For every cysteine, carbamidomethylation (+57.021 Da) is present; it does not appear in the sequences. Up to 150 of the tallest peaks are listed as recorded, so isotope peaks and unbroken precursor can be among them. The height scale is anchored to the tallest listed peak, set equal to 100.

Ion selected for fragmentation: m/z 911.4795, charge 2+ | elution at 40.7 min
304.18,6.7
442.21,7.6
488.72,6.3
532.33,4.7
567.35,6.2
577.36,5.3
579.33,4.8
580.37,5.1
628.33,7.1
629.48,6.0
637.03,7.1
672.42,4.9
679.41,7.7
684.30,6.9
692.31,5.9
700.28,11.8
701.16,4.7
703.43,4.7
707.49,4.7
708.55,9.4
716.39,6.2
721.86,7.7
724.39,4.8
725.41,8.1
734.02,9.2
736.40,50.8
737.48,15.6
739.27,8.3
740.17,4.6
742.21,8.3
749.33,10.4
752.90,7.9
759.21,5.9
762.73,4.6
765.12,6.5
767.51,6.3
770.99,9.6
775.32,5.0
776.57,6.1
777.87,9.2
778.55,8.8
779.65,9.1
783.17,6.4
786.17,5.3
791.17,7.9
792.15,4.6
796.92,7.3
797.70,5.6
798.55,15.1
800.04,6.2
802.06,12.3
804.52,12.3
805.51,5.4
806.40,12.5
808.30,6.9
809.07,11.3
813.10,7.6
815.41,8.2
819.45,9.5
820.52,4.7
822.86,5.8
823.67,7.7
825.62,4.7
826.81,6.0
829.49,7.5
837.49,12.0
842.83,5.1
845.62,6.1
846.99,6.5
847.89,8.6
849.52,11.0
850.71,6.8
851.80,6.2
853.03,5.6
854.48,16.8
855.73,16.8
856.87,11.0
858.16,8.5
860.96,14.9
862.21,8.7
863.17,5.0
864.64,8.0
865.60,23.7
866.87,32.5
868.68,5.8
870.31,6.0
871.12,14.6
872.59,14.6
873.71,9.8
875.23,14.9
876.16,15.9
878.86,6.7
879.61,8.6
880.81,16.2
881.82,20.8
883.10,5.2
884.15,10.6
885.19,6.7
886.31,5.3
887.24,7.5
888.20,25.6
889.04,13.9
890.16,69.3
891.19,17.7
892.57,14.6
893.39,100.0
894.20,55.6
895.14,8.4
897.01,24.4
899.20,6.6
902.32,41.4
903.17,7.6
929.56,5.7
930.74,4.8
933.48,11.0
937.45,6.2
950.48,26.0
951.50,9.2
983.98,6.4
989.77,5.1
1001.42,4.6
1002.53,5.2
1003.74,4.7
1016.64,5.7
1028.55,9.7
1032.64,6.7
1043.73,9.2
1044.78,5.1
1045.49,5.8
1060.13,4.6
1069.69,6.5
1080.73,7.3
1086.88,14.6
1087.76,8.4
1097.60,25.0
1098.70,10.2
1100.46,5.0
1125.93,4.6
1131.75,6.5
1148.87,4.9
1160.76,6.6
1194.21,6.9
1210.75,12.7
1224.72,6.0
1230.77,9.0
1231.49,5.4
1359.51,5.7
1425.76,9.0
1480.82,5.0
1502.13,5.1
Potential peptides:
1. ILVATNLFGR(+0.98)GM(+15.99)DIER (90%)
PTMs: citrullination on R10 and oxidation on M12 | Elemental formula: C79H132N22O25S | Matched intensity: 30% | Order not fixed by the main ion series: V3-A4, T5-N6, D13-I14, E15-R16
Explained peaks: 304.18 = y2; 532.33 = y4; 679.41 = y5; 707.49 = b7-H2O; 708.55 = b7-NH3; 725.41 = b7; 736.40 = y6; 737.48 = y6 13C; 798.55 = y14^2+; 854.48 = b8-H2O; 872.59 = b8; 873.71 = b8 13C; 893.39 = y7; 894.20 = y7 13C; 902.32 = precursor-H2O^2+; 929.56 = b9; 933.48 = y8-NH3; 950.48 = y8; 951.50 = y8 13C; 1069.69 = b10-NH3; 1097.60 = y9; 1098.70 = y9 13C; 1210.75 = y10; 1425.76 = y12

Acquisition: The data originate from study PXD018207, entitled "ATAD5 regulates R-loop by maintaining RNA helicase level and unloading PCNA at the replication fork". The sample was prepared from Homo sapiens. Recorded for this sample: strain: HEK293T; material: nuclear extract; extract: Strep-Tactin pull-down. Digestion of the proteins employed trypsin. Mass spectrometer Orbitrap Fusion Lumos, fragmentation CID. Fragment masses are of low resolution, good to about 0.5 m/z.